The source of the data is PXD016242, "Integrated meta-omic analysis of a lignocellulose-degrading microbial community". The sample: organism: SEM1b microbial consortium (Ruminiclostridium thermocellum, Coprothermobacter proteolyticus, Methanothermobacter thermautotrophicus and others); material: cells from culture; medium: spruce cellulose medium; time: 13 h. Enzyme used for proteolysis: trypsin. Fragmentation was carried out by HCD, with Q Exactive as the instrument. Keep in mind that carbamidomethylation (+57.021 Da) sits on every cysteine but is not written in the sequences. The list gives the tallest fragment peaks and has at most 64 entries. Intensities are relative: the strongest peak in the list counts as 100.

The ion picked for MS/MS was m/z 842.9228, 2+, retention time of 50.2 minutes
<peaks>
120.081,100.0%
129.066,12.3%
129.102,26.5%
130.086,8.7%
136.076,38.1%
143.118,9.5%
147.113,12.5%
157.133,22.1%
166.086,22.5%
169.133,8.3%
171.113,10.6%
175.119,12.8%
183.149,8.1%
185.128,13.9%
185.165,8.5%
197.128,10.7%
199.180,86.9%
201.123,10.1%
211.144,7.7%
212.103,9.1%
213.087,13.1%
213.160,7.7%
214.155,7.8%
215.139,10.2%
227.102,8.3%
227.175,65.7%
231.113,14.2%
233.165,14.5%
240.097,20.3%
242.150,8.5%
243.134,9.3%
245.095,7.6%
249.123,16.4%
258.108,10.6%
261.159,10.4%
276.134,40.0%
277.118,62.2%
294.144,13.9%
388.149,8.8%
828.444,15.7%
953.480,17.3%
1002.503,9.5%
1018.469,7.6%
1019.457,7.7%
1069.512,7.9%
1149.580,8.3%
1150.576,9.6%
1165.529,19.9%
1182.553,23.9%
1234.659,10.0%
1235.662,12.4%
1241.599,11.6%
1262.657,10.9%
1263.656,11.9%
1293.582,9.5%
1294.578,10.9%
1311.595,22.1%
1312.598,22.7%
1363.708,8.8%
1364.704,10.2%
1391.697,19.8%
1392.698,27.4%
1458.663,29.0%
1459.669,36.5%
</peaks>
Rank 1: LLFENDNRFLEQF
Chance of being right: 99%
Modified residues: none; Formula: C78H113N19O23; Theoretical neutral mass: 1683.8257 Da; Backbone bonds with an ion: 8 of 12; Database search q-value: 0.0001; Neutral mass: 1683.831 Da; Residues the ladder does not order: N5-D6, N7-R8, F9-L10
Assigned peaks:
* 120.081 = imm(F)
* 166.086 = y1
* 199.180 = a2
* 215.139 = LE-CO internal
* 227.175 = b2
* 233.165 = LF-CO internal
* 240.097 = EQ-H2O internal
* 243.134 = LE internal
* 258.108 = EQ internal
* 261.159 = LF internal
* 276.134 = y2-H2O
* 277.118 = y2-NH3
* 294.144 = y2
* 953.480 = y7
* 1002.503 = b8
* 1165.529 = y9-NH3
* 1182.553 = y9
* 1234.659 = a10
* 1235.662 = a10 13C
* 1262.657 = b10
* 1263.656 = b10 13C
* 1293.582 = y10-H2O
* 1294.578 = y10-NH3
* 1311.595 = y10
* 1312.598 = y10 13C
* 1363.708 = a11
* 1364.704 = a11 13C
* 1391.697 = b11
* 1392.698 = b11 13C
* 1458.663 = y11
* 1459.669 = y11 13C